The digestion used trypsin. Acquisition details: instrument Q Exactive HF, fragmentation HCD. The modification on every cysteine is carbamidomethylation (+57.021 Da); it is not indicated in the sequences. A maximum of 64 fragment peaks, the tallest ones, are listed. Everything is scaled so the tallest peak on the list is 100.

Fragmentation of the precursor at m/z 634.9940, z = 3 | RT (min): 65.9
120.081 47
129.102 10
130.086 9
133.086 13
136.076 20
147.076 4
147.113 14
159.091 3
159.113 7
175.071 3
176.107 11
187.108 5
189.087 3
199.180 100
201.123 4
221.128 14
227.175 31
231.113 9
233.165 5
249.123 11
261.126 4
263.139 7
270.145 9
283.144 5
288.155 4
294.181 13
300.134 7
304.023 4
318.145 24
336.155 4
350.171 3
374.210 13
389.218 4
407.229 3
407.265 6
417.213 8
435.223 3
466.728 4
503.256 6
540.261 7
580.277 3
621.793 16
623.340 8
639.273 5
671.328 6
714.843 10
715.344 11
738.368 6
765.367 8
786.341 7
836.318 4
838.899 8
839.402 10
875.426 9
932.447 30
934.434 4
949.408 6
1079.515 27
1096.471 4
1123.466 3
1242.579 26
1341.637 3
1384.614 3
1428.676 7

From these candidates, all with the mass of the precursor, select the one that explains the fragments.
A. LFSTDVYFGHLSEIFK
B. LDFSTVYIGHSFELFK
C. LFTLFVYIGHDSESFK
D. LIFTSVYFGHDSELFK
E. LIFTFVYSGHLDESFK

The peptide is LIFTSVYFGHDSELFK (D).

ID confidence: confident, 99%
Peak labels: 199.180 a2, 120.081 imm(F), 227.175 b2, 932.447 y8, 1079.515 y9, 1242.579 y10, 318.145 FTS-H2O internal, 136.076 imm(Y), 621.793 y10²⁺, 147.113 y1, 221.128 FT-CO internal, 294.181 y2, 715.344 y12²⁺+i, 249.123 FT internal, 714.843 y12²⁺, 839.402 y14²⁺+i, 129.102 y1-H2O, 875.426 y7, 130.086 y1-NH3, 270.145 TSV-H2O internal, 231.113 FT-H2O internal, 838.899 y14²⁺, 623.340 y5, 765.367 y13²⁺, 540.261 y9²⁺, 159.113 SV-CO internal, 1428.676 y12, 263.139 VY internal, 738.368 y6, 407.265 y3, 671.328 y11²⁺, 187.108 SV internal, 336.155 FTS internal, 466.728 y8²⁺, 288.155 TSV internal, 189.087 TS internal, 1341.637 y11, 350.171 SVY internal, 435.223 FTSV internal